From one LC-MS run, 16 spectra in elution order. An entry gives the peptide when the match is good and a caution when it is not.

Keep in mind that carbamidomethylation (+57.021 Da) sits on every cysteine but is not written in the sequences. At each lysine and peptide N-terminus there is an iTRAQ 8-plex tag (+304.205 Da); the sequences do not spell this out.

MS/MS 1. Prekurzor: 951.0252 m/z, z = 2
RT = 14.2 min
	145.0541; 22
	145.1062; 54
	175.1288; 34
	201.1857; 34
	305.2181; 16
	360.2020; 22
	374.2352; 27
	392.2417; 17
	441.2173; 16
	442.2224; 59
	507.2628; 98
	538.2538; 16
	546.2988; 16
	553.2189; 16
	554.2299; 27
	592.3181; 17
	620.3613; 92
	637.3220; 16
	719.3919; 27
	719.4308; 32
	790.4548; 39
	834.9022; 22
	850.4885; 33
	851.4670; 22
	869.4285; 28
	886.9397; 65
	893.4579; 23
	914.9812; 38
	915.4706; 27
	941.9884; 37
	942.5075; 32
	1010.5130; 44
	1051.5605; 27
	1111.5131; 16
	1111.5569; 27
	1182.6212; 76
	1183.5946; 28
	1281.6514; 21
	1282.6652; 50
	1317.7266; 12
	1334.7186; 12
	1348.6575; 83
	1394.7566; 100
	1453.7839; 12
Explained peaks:
- y7, 850.4885
- y8, 1010.5130
- y9, 1111.5569
- y10, 1182.6212
- y11, 1281.6514
- y12, 1394.7566
- b1, 392.2417
- b2, 507.2628
- b3, 620.3613
- b4, 719.4308
- b5, 790.4548
- b7, 1051.5605
- precursor-NH3++, 942.5075
Interpretation: SDLVATCPVTLQHR
Confidence in the match: 99%
Also possible: nothing close

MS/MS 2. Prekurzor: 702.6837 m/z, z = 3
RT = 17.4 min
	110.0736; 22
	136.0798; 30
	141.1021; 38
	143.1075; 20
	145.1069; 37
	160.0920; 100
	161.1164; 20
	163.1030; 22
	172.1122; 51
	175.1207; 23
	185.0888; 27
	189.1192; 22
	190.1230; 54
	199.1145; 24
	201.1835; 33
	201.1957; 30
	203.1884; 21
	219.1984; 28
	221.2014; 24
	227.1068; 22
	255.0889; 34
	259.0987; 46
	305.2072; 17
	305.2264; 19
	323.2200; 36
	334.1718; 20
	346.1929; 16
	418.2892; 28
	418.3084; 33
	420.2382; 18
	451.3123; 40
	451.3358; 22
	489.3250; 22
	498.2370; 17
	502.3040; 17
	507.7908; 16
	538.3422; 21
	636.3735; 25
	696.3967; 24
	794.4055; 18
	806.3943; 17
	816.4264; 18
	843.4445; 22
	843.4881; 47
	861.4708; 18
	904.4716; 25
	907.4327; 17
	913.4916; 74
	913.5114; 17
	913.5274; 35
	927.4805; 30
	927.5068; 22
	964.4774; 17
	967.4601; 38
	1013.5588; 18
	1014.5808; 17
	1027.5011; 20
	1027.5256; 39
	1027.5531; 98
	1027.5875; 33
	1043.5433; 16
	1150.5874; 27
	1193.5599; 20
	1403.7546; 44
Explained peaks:
- y1, 175.1207
- y4, 502.3040
- y8, 913.5114
- b1, 418.2892
- b2, 489.3250
- b3, 636.3735
- b6, 967.4601
- b8, 1193.5599
Interpretation: IAM[Oxidation]ESDPEPSNLVVER
Confidence in the match: 90%
Also possible: nothing close

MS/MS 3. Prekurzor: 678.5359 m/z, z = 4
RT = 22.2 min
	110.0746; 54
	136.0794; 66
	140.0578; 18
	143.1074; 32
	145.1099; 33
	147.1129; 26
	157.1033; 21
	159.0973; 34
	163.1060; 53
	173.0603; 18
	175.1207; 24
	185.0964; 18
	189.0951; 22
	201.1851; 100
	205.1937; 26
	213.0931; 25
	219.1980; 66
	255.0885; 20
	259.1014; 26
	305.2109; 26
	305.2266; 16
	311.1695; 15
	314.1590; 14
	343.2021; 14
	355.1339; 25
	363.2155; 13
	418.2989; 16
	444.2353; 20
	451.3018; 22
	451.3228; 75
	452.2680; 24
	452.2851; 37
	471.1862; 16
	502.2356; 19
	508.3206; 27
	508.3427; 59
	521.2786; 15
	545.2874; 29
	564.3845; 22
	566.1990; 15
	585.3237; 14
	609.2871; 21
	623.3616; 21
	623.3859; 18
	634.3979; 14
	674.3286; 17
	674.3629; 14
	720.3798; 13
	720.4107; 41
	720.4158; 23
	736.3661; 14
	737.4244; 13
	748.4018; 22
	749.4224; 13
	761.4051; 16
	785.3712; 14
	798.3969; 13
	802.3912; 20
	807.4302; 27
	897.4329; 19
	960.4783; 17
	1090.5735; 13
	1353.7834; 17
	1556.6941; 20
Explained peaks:
- y1, 175.1207
- y4, 609.2871
- b1, 452.2851
- b4, 737.4244
- b10, 1556.6941
- y4-CH4SO, 545.2874
- y5-CH4SO, 674.3286
- y6-CH4SO, 802.3912
- imm(H), 110.0746
- imm(Y), 136.0794
Interpretation: FIDGCYAHCQMGTQETWM[Oxidation]R
Confidence in the match: 85%
Also possible: nothing close

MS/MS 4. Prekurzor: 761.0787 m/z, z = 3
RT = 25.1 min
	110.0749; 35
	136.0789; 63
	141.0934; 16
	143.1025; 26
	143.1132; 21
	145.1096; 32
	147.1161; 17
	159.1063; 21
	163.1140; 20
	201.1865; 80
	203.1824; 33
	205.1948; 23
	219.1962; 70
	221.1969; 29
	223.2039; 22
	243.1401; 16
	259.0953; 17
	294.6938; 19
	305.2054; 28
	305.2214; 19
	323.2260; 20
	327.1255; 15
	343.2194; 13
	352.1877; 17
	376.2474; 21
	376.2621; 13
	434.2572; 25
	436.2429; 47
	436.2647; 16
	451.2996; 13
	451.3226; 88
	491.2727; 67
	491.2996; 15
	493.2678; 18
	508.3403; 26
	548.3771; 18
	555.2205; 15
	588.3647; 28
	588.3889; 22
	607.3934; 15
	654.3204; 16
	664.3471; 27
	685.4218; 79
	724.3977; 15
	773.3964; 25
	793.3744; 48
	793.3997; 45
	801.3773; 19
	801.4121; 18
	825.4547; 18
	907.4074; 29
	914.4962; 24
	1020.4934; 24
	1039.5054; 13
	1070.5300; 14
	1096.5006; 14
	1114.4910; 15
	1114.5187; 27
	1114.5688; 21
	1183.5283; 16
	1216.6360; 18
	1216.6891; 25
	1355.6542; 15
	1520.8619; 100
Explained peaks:
- y1, 451.3226
- y2++, 294.6938
- y3, 685.4218
- y3++, 343.2194
- b4, 793.3997
- b7, 1114.5187
- y13-H2O++, 914.4962
- b6-H2O, 1039.5054
Interpretation: MVEEYTGLQIQPHK
Confidence in the match: 45%
Also possible: MVEEYTGLQLQPHK [45%]

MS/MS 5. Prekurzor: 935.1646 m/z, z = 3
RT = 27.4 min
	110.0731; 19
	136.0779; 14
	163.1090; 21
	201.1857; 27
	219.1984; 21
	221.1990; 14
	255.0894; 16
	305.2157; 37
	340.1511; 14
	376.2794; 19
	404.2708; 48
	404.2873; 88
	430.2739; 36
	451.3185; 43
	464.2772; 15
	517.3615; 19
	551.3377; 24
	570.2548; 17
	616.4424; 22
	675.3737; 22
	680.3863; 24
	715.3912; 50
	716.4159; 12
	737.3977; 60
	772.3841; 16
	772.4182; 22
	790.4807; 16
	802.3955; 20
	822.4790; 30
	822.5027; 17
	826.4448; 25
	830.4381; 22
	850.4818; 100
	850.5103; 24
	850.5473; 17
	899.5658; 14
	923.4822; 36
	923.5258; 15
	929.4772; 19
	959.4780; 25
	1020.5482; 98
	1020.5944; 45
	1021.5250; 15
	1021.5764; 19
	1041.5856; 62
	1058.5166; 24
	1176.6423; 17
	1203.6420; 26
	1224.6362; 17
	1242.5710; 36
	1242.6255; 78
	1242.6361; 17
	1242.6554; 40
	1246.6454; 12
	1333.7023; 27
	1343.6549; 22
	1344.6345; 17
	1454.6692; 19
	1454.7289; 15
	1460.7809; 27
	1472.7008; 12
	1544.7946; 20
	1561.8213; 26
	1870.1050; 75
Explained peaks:
- y4, 430.2739
- y8, 830.4381
- y9, 959.4780
- y12, 1242.6361
- y13, 1343.6549
- b1, 404.2873
- b2, 517.3615
- b3, 616.4424
- b6++, 464.2772
- b7, 1041.5856
- b10, 1460.7809
- b11, 1561.8213
- y12-H2O, 1224.6362
- y14-NH3, 1454.7289
- b11-NH3, 1544.7946
- b11-H2O++, 772.4182
- a1, 376.2794
- precursor-NH3+++, 929.4772
- imm(H), 110.0731
- imm(Y), 136.0779
Interpretation: VIVSSHNYQQTPSVEDLGDLAAR
Confidence in the match: 90%
Also possible: nothing close

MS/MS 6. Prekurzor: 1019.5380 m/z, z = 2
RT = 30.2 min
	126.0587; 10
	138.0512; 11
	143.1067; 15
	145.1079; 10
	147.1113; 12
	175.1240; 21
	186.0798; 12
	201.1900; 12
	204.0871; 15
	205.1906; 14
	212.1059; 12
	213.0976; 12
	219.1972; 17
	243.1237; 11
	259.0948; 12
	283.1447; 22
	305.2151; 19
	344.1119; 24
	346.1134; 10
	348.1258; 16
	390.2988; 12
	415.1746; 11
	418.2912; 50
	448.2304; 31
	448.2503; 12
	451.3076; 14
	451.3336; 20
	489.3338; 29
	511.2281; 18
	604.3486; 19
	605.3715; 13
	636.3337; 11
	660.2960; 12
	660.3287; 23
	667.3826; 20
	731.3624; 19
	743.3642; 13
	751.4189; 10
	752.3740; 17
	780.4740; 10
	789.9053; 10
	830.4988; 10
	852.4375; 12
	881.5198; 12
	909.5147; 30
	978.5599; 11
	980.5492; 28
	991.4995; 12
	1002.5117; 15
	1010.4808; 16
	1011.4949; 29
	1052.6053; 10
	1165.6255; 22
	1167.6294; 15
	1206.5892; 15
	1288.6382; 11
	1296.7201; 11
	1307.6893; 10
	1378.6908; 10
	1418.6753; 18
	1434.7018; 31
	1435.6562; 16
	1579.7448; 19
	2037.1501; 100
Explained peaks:
- y4, 448.2304
- y7, 731.3624
- y13, 1434.7018
- b1, 418.2912
- b2, 489.3338
- b4, 751.4189
- b6, 978.5599
- b9, 1307.6893
- a1, 390.2988
- cleaved tag, 305.2151
Interpretation: IADFNLSNQAPDMAAR
Confidence in the match: 90%
Also possible: nothing close

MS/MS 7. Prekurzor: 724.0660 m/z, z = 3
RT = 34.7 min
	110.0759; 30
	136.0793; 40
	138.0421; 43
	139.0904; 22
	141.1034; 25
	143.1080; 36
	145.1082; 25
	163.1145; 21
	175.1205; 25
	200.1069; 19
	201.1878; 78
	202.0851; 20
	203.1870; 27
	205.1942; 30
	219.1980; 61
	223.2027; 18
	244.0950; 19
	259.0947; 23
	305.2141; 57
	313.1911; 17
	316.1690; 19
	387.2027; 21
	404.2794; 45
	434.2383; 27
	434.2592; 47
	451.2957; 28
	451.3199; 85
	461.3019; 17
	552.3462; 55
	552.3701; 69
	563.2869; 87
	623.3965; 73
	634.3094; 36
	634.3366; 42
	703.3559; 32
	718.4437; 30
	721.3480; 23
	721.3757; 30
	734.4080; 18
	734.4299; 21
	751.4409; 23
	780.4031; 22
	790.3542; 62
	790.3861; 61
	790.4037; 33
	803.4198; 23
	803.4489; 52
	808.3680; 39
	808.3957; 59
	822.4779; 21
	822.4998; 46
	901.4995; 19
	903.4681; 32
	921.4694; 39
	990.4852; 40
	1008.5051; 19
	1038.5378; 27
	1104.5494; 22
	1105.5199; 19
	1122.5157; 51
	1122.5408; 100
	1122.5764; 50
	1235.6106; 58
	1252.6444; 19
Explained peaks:
- y1, 451.3199
- y2, 552.3701
- y3, 623.3965
- y5, 822.4998
- b1, 434.2592
- b2, 563.2869
- b3, 634.3366
- b4, 721.3757
- b5, 808.3957
- b6, 921.4694
- b7, 1008.5051
- b8, 1122.5408
- y4-NH3, 734.4299
- b4-H2O, 703.3559
- b5-H2O, 790.3861
- b6-H2O, 903.4681
- b7-H2O, 990.4852
- b8-H2O, 1104.5494
- b8-NH3, 1105.5199
- a5, 780.4031
- cleaved tag, 305.2141
Interpretation: EEASSISNIIAQATK
Confidence in the match: 99%
Also possible: nothing close

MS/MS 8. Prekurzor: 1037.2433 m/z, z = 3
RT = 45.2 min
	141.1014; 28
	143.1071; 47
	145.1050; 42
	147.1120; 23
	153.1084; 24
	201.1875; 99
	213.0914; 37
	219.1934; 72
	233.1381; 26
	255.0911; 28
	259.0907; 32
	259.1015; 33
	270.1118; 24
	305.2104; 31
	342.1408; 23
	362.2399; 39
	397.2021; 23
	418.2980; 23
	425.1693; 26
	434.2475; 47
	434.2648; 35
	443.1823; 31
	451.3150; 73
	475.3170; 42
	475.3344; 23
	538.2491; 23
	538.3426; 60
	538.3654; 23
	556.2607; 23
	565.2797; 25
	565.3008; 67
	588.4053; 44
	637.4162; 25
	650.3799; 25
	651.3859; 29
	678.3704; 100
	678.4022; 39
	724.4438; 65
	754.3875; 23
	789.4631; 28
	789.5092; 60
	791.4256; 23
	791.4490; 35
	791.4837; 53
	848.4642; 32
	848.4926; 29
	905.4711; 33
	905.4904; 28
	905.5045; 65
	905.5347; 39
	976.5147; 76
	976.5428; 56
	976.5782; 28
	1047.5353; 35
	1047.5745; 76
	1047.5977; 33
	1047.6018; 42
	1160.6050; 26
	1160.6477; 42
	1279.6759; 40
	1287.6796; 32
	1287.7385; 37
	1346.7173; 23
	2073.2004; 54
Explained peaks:
- y1, 451.3150
- y2, 538.3426
- y3, 637.4162
- y4, 724.4438
- b1, 434.2475
- b2, 565.3008
- b3, 678.3704
- b4, 791.4490
- b5, 848.4926
- b6, 905.5045
- b7, 976.5428
- b8, 1047.5745
- b9, 1160.6477
- b11, 1346.7173
- a3, 650.3799
- cleaved tag, 305.2104
Interpretation: EMLLGGAALDATGVPMPNETLSVSK
Confidence in the match: 99%
Also possible: nothing close

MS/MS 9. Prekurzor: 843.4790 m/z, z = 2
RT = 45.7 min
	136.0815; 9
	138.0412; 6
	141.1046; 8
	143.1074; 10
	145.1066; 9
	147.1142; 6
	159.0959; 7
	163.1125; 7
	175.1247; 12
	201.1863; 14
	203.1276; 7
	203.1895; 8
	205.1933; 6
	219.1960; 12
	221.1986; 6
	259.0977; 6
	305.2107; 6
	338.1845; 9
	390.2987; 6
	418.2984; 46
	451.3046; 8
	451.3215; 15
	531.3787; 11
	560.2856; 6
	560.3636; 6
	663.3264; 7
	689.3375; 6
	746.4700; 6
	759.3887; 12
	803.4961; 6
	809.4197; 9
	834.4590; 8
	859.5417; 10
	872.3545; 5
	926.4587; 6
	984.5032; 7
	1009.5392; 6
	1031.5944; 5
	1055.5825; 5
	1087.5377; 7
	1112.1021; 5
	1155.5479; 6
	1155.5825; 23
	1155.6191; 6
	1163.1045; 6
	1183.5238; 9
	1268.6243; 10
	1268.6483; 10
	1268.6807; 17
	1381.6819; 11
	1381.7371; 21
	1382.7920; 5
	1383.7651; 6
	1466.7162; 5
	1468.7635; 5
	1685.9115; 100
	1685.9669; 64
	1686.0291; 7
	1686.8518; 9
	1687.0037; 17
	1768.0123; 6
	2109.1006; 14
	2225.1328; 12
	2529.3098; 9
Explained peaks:
- y2, 338.1845
- y11, 1155.5825
- y12, 1268.6483
- b1, 418.2984
- b2, 531.3787
- b5, 746.4700
- b6, 859.5417
- a1, 390.2987
- precursor-H2O++, 834.4590
- cleaved tag, 305.2107
Interpretation: LLGSALFGVGEYR
Confidence in the match: 90%
Also possible: nothing close

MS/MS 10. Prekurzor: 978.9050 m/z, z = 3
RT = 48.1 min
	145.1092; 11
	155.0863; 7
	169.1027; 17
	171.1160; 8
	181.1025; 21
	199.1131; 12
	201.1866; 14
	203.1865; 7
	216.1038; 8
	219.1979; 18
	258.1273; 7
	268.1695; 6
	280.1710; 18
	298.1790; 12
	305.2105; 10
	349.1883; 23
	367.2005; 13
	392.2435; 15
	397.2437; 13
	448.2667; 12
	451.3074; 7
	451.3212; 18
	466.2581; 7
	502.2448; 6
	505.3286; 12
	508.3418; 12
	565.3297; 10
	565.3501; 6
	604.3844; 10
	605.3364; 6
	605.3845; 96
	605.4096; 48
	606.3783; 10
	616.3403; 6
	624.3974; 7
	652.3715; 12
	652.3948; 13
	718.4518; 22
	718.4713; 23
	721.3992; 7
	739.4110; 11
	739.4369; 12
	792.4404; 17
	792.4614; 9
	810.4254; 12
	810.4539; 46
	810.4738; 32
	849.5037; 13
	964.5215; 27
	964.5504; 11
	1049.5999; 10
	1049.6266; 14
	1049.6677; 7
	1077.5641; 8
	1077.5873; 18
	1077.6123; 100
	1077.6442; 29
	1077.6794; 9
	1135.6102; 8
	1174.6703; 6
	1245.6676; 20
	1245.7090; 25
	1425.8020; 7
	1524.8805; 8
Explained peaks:
- y1, 451.3212
- y2, 508.3418
- y3, 605.3845
- y4, 718.4713
- y5, 849.5037
- b1, 392.2435
- b2, 505.3286
- b3, 652.3948
- b4, 739.4369
- b5, 810.4738
- b7, 964.5504
- b8, 1077.6123
- b9, 1174.6703
- b10, 1245.7090
- b5-H2O, 792.4614
- b12-H2O, 1425.8020
- b13-H2O, 1524.8805
- a3, 624.3974
- a8, 1049.6266
- int. PTVV, 397.2437
- int. PAPTVV, 565.3297
- cleaved tag, 305.2105
Interpretation: SLFSAPGIPAPTVVSAASQMLPGK
Confidence in the match: 99%
Also possible: nothing close

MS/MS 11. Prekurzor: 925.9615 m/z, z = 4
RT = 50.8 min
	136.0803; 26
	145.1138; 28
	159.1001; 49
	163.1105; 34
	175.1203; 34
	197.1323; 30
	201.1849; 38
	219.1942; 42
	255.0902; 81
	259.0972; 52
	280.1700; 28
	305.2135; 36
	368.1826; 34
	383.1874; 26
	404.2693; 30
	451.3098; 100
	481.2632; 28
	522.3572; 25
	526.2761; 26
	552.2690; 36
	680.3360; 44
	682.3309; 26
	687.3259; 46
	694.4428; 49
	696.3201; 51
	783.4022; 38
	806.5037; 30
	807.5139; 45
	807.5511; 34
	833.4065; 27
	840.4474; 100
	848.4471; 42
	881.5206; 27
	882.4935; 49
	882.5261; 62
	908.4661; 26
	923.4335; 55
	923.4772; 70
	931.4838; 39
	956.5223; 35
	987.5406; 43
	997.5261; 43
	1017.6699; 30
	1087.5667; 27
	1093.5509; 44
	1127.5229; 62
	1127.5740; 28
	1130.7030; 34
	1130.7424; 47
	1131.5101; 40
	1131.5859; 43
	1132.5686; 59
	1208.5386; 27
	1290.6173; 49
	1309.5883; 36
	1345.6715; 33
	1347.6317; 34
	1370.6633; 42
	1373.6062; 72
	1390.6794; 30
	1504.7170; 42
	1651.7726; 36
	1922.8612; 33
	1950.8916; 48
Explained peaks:
- y1, 175.1203
- y4, 552.2690
- y5, 680.3360
- y8, 1093.5509
- y9, 1208.5386
- y10, 1309.5883
- y14++, 833.4065
- y17, 1950.8916
- b7, 1127.5229
- b8, 1290.6173
- b9++, 696.3201
- b10, 1504.7170
- b11, 1651.7726
- b14, 1922.8612
- y11-H2O, 1390.6794
- b9-H2O, 1373.6062
- b9-H2O++, 687.3259
Interpretation: RHDDSPDYTIFVGDLAADVTDYHLQETFR
Confidence in the match: 90%
Also possible: nothing close

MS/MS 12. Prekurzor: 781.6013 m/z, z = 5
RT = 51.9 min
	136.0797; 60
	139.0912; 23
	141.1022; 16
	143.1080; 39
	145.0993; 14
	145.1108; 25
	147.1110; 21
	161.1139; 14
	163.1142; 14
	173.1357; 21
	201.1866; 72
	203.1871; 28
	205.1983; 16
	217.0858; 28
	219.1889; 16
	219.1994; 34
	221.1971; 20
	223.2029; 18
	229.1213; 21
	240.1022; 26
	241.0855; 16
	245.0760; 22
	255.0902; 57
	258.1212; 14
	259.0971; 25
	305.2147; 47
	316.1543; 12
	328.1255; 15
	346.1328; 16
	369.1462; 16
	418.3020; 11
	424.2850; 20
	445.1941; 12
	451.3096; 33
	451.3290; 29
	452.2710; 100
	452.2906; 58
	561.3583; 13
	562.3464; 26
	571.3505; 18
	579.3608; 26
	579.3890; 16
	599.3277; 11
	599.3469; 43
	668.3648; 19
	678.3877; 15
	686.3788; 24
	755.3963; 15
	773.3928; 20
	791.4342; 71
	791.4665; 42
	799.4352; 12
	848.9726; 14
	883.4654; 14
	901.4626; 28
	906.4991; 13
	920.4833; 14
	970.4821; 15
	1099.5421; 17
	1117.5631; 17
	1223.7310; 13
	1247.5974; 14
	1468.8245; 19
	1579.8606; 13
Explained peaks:
- y1, 451.3096
- y4, 791.4665
- y5, 1223.7310
- y6+++, 452.2710
- y7, 1468.8245
- y8++, 799.4352
- y9++, 848.9726
- b2, 599.3469
- b3, 686.3788
- b5, 901.4626
- b7, 1117.5631
- y2-NH3, 562.3464
- y8-H2O, 1579.8606
- b3-H2O, 668.3648
- b4-H2O, 755.3963
- b5-H2O, 883.4654
- b6-H2O, 970.4821
- b7-H2O, 1099.5421
- a1, 424.2850
- a2, 571.3505
- int. NMK, 678.3877
Interpretation: FFSSQSEEQLISLDEYVENMKPDQK
Confidence in the match: 90%
Also possible: nothing close

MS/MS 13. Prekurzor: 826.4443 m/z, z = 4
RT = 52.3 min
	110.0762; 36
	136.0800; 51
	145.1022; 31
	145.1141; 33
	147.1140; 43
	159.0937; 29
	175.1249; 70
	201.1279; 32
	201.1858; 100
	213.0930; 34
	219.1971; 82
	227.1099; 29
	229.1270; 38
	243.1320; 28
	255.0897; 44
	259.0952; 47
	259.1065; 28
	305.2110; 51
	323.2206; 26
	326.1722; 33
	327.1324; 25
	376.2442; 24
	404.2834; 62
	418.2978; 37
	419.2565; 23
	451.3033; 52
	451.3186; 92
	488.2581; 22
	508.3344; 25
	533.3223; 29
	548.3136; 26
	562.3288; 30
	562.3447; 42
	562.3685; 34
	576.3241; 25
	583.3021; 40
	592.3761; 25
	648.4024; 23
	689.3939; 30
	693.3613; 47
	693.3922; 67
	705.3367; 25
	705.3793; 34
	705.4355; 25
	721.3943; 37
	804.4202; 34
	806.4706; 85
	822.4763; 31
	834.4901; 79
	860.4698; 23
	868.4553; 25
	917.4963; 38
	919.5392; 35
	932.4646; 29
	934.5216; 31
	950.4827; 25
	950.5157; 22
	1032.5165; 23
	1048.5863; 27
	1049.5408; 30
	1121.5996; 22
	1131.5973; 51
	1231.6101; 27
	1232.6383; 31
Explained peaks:
- y1, 451.3186
- b1, 404.2834
- b3, 562.3447
- b4, 693.3922
- b5, 806.4706
- b7, 1048.5863
- cleaved tag, 305.2110
Interpretation: VTGMLLEM[Oxidation]DQPEVLHLIESPDALK
Confidence in the match: 90%
Also possible: nothing close

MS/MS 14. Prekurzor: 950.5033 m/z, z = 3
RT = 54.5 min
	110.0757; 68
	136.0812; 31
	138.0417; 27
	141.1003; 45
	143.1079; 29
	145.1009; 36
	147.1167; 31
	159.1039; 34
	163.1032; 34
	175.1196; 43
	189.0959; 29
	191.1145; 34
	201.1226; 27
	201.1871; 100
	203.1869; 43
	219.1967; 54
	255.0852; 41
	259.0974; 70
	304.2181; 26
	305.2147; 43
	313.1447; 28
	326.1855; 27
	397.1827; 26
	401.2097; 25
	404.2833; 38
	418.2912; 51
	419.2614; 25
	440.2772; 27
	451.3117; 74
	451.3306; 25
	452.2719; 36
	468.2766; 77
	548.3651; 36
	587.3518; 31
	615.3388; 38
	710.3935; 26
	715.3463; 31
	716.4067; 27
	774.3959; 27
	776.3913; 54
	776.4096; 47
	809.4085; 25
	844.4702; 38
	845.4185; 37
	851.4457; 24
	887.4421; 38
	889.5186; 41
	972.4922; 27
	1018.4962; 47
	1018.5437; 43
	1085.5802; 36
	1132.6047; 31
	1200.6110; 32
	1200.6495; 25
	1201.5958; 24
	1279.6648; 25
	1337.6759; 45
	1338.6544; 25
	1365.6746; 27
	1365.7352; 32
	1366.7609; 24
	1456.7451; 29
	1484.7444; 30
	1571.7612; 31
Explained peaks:
- y1, 175.1196
- y6, 776.4096
- y8, 1018.5437
- y11, 1365.7352
- b1, 468.2766
- b2, 615.3388
- b5, 972.4922
- b6, 1085.5802
- b7, 1200.6110
- b8, 1337.6759
- b9, 1484.7444
- b10, 1571.7612
- b17-NH3++, 1201.5958
- a1, 440.2772
- a2, 587.3518
- a9, 1456.7451
- cleaved tag, 305.2147
Interpretation: YFTQQLDHFSFLELPTFQQR
Confidence in the match: 99%
Also possible: nothing close

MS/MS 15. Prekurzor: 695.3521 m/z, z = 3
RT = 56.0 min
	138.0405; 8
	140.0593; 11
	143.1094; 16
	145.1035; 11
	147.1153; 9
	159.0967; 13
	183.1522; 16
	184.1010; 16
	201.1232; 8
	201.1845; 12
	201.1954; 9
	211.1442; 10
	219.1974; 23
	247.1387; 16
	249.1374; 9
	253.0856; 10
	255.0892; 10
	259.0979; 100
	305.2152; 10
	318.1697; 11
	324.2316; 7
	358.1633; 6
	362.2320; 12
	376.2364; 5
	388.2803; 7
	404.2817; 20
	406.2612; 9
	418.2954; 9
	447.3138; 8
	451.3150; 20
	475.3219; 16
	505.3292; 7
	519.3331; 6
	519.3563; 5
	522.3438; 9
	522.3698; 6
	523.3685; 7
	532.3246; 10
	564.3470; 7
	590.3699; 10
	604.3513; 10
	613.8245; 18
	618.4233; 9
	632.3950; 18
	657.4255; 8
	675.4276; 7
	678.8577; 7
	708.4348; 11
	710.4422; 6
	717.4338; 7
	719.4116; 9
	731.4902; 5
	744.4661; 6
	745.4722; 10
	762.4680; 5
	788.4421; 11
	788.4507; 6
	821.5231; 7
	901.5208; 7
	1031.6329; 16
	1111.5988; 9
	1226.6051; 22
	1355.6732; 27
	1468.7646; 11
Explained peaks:
- y1, 451.3150
- b1, 418.2954
- b3, 604.3513
- b4, 717.4338
- b8, 1111.5988
- b9, 1226.6051
Interpretation: LADLGYSSDMFEK
Confidence in the match: 90%
Also possible: nothing close

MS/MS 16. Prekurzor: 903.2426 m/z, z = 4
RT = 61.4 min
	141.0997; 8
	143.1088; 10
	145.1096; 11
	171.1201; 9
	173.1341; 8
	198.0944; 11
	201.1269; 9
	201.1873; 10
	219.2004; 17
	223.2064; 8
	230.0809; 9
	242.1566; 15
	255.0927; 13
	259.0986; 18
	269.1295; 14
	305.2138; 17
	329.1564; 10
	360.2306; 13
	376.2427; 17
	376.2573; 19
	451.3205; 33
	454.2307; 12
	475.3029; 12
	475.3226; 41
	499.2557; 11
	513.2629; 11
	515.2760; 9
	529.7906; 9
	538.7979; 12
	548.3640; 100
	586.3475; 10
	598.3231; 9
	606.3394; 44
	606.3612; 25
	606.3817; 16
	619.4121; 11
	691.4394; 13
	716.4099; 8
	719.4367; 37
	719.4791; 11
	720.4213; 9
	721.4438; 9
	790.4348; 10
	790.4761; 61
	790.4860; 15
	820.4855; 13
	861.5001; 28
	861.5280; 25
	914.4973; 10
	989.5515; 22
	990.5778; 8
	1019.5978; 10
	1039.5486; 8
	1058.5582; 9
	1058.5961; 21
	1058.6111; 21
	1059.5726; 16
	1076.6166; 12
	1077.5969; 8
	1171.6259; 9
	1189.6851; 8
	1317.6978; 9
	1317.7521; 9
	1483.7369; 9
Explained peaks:
- y1, 451.3205
- y2, 548.3640
- y3, 619.4121
- y5, 820.4855
- y12, 1483.7369
- b1, 376.2427
- b2, 475.3226
- b3, 606.3612
- b4, 719.4367
- b5, 790.4761
- b6, 861.5280
- b8, 1076.6166
- b9, 1189.6851
- b10, 1317.7521
- b8-H2O, 1058.5961
- b8-NH3, 1059.5726
- cleaved tag, 305.2138
Interpretation: AVMLAAQSIQLGLNDVVVAGGMESMSNAPK
Confidence in the match: 90%
Also possible: nothing close

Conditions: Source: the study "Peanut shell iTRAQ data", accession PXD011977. Source organism: Arachis hypogaea. The peptides come from proteins digested with trypsin. Mass spectrometer: TripleTOF 5600.